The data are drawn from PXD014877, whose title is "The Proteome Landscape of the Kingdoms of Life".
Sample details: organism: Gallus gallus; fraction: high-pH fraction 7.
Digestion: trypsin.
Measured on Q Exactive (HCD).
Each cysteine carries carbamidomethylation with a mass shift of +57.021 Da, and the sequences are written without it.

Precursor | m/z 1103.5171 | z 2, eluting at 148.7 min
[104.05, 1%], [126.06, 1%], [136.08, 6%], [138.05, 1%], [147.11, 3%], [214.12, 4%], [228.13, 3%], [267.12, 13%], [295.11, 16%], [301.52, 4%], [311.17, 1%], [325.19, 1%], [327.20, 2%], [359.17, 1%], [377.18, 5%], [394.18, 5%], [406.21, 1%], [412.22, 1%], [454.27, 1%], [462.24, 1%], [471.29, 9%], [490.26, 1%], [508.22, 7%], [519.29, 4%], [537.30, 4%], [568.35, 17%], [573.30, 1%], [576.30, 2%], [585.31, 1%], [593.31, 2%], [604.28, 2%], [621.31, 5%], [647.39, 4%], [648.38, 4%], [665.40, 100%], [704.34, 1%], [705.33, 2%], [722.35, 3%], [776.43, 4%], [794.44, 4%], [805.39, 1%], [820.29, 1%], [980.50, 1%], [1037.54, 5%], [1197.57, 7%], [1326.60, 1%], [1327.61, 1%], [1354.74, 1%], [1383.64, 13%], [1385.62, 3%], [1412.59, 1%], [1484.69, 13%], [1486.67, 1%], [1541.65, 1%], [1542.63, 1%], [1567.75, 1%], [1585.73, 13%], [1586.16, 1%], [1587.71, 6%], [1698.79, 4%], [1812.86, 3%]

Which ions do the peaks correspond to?
immonium M (104.05); immonium Y (136.08); y1 (147.11); VN internal (214.12); NL internal (228.13); a2 (267.12); b2 (295.11); PNL internal (325.19); VNL internal (327.20); YVN internal (377.18); b3 (394.18); PPPN internal (406.21); y4 (471.29); YVNL internal (490.26); b4 (508.22); PPPNL internal (519.29); y5 (568.35); a5 (593.31); b5-NH3 (604.28); b5 (621.31); y6-NH3 (648.38); y6 (665.40); b6-H2O (704.34); b6-NH3 (705.33); b6 (722.35); y7-H2O (776.43); y7 (794.44); b7-H2O (805.39); y9 (1037.54); y10 (1197.57); y12 (1383.64); b12 (1412.59); y13 (1484.69); b13 (1541.65); y14 (1585.73); y16 (1812.86)

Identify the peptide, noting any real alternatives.
MYVNLTTGECGWEPPPNLK
P(correct): 99%